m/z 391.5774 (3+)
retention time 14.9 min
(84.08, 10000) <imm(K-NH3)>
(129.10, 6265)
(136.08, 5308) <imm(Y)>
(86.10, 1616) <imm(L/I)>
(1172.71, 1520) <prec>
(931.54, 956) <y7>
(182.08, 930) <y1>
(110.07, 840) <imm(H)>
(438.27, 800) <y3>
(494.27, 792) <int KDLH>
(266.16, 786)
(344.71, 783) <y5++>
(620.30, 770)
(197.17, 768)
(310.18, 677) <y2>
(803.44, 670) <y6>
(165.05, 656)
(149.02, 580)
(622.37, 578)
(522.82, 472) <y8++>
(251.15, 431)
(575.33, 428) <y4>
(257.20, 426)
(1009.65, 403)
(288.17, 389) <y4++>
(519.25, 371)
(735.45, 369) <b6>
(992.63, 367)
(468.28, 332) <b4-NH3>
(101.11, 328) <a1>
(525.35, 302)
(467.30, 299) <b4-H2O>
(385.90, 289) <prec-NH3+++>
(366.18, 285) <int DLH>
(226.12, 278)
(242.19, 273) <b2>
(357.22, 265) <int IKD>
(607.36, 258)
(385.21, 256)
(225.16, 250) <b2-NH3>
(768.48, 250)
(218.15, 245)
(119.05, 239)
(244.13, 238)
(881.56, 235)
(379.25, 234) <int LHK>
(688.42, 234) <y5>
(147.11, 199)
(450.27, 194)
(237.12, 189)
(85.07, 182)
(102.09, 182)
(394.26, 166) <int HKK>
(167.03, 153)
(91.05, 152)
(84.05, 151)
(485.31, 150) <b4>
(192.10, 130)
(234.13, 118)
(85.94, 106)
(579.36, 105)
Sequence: KIKDLHKKY (prob. 0.99)
Theoretical neutral mass: 1171.7077 Da; Error: +2.2 ppm; Backbone bonds with an ion: 8 of 8; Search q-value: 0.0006; Protein match: Ubiquitin thioesterase OTUB1 (OTUB1, Q96FW1); Location: 71-79; Taxon: Homo sapiens; Measured neutral mass: 1171.710 Da; Residues whose order the peaks leave open: none

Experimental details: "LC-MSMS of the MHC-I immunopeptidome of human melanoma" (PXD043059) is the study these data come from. Taxonomy: Homo sapiens. Recorded for this sample: extract: MHC class I immunoprecipitated peptides. These are peptides measured without any protease digest. Note that the instrument was orbitrap.